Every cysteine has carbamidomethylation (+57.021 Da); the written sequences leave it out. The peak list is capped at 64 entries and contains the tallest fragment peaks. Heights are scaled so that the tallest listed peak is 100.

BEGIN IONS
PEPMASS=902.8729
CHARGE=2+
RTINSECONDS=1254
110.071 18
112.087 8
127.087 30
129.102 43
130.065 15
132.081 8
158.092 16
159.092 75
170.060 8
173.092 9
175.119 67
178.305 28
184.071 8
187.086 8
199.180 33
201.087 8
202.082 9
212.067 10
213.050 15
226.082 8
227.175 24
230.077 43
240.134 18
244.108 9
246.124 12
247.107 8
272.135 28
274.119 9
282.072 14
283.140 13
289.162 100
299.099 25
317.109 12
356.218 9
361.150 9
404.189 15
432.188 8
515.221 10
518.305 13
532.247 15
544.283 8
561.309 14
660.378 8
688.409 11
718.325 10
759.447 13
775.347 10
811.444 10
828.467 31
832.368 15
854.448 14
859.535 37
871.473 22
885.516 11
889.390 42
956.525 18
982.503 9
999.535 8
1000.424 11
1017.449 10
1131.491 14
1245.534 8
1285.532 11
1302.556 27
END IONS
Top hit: NDSWGNNQGGGWQDNR [0.99]
Modifications: none; Formula: C73H101N27O28; Calculated monoisotopic mass: 1803.7309 Da; Backbone bonds with an ion: 14 of 15; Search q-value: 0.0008; Species: Scylla paramamosain; Order taken from the database: N1-D2
Assigned peaks:
289.162  y2
159.092  immonium W
175.119  y1
230.077  b2
889.390  y8
272.135  y2-NH3
1302.556  y12
299.099  b3-H2O
158.092  y1-NH3
832.368  y7
532.247  y4
404.189  y3
213.050  b2-NH3
1131.491  y10
317.109  b3
246.124  int SW-CO
1285.532  y12-NH3
1000.424  y9-NH3
515.221  y4-NH3
1017.449  y9
775.347  y6
212.067  b2-H2O
718.325  y5
202.082  a2
274.119  int SW
244.108  int WG
112.087  immonium R-NH3
1245.534  y11

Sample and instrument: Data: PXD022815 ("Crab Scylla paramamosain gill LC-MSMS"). Material from Scylla paramamosain was analysed. Peptides were produced with trypsin as the protease. Which instrument and fragmentation? Orbitrap Fusion Lumos and HCD.